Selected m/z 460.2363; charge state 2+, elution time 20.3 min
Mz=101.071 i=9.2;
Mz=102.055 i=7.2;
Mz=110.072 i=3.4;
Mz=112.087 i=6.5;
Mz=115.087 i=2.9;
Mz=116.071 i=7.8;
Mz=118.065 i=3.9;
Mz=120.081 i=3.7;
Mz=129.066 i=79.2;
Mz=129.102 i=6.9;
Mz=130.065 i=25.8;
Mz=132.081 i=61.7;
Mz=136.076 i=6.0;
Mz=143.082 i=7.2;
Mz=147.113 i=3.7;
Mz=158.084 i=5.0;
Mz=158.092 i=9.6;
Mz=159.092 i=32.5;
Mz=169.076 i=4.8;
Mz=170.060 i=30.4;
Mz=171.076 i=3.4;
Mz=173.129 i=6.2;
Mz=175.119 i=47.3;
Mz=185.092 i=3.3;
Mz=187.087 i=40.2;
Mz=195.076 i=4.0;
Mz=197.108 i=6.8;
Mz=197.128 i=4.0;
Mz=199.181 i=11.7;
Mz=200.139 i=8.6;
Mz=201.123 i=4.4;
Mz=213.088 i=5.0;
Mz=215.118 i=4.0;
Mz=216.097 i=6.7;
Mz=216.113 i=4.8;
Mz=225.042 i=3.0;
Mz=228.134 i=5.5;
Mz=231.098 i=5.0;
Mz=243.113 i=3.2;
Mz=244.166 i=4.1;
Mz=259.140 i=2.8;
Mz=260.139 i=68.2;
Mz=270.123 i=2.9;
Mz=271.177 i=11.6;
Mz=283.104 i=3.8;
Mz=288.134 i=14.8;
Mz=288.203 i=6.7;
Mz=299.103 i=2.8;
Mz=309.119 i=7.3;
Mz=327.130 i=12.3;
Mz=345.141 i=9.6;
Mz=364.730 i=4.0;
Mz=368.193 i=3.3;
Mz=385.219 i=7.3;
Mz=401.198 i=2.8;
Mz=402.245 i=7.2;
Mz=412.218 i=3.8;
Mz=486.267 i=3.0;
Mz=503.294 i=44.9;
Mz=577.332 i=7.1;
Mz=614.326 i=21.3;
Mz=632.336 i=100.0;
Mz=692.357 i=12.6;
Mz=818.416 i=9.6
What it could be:
1. TWETNIR - 99%
Modified residues: none
Calculated monoisotopic mass: 918.4559 Da
Precursor error: +2.3 ppm
Share of listed intensity explained: 53%
Bond coverage: 6 of 6
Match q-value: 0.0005
Precursor neutral mass: 918.458 Da
Residues the ladder does not order: none
Marked peaks: 102.055 [immonium E], 112.087 [immonium R-NH3], 158.092 [y1-NH3], 159.092 [immonium W], 175.119 [y1], 200.139 [NI-CO internal], 213.088 [ET-H2O internal], 216.097 [TN internal], 228.134 [NI internal], 231.098 [ET internal], 260.139 [a2], 270.123 [b2-H2O], 271.177 [y2-NH3], 288.134 [b2], 288.203 [y2], 327.130 [ETN-H2O internal], 345.141 [ETN internal], 385.219 [y3-NH3], 401.198 [y6-NH3^2+], 402.245 [y3], 486.267 [y4-NH3], 503.294 [y4], 614.326 [y5-H2O], 632.336 [y5], 818.416 [y6]

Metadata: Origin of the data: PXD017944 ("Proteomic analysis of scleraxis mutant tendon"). The sample analysed here came from Mus musculus. Proteolytic enzyme: trypsin. Data were collected on Q Exactive.